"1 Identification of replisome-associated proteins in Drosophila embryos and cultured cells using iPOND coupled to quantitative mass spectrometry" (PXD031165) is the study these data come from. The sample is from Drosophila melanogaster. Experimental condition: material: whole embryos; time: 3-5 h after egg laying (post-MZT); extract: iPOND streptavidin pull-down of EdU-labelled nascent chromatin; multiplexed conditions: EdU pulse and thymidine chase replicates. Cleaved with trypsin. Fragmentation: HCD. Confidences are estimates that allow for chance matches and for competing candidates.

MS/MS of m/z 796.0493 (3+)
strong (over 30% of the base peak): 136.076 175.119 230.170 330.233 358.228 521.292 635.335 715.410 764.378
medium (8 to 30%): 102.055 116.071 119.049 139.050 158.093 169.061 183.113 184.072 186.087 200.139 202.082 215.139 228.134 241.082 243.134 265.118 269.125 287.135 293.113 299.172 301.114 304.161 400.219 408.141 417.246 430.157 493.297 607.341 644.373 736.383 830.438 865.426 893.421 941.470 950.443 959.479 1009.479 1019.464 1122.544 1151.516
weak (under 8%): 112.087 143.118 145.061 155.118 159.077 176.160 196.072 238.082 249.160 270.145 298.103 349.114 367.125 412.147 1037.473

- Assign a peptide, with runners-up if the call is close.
  1) [+229.1629]-QYNEEGSNIYEDANILER (99%)

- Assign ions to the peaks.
  y1 175.119
y2 304.161
y3 417.246
y5 644.373
y6 715.410
y7 830.438
y8 959.479
y9 1122.544
b1 358.228
b2 521.292
b3 635.335
b4 764.378
b5 893.421
b6 950.443
b7 1037.473
b8 1151.516
y1-NH3 158.093
y2-NH3 287.135
y3-NH3 400.219
y8-H2O 941.470
b7-H2O 1019.464
a1 330.233
a2 493.297
a3 607.341
a4 736.383
a5 865.426
a7 1009.479
int. GS 145.061
int. SN-H2O 184.072
int. AN 186.087
int. NI-CO 200.139
int. SN 202.082
int. LE-CO 215.139
int. NI 228.134
int. LE 243.134
int. YE-CO 265.118
int. YE 293.113
int. ANI 299.172
int. DAN 301.114
int. YED 408.141
int. NEEG 430.157
imm. E 102.055
imm. R-NH3 112.087
imm. Y 136.076
intact tag 230.170

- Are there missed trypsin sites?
  Missed sites: 0.

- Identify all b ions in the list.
  b1, b2, b3, b4, b5, b6, b7 and b8.